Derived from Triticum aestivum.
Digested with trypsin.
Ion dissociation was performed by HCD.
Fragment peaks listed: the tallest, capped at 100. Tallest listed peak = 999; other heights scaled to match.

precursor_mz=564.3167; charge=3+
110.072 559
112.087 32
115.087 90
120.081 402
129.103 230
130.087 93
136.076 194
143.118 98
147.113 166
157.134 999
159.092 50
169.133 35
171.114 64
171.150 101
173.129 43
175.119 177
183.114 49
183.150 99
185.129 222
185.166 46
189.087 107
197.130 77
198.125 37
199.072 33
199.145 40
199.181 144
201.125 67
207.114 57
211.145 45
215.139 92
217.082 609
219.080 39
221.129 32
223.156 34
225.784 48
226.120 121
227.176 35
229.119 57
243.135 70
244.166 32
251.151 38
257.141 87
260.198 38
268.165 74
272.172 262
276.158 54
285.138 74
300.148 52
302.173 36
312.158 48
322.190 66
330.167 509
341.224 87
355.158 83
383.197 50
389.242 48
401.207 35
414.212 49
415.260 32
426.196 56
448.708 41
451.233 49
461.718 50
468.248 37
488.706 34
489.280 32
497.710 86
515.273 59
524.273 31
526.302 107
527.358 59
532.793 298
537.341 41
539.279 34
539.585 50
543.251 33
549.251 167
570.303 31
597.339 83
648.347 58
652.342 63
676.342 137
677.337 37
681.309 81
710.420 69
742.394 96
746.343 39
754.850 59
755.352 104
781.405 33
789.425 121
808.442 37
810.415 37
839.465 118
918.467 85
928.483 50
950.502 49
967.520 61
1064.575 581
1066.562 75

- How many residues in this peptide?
  A total of 15 residues.

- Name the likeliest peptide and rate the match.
  AISELIPQEIAHIEK (confident, 99%)

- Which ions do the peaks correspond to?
  110.072 H immonium | 129.103 y1-H2O | 130.087 y1-NH3 | 147.113 y1 | 157.134 a2 | 185.129 b2 | 244.166 a3 | 276.158 y2 | 312.158 internal ISE-H2O | 322.190 internal IAH | 330.167 internal ISE | 383.197 b4-H2O | 389.242 y3 | 401.207 b4 | 451.233 internal EIAH | 468.248 internal IPQE | 524.273 y9-NH3²⁺ | 526.302 y4 | 532.793 y9²⁺ | 597.339 y5 | 676.342 internal PQEIAH | 710.420 y6 | 839.465 y7 | 950.502 y8-NH3 | 967.520 y8 | 1064.575 y9

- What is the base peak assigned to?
  m/z 157.134: a2, the first 2 residues (AI), charge 1+, minus CO.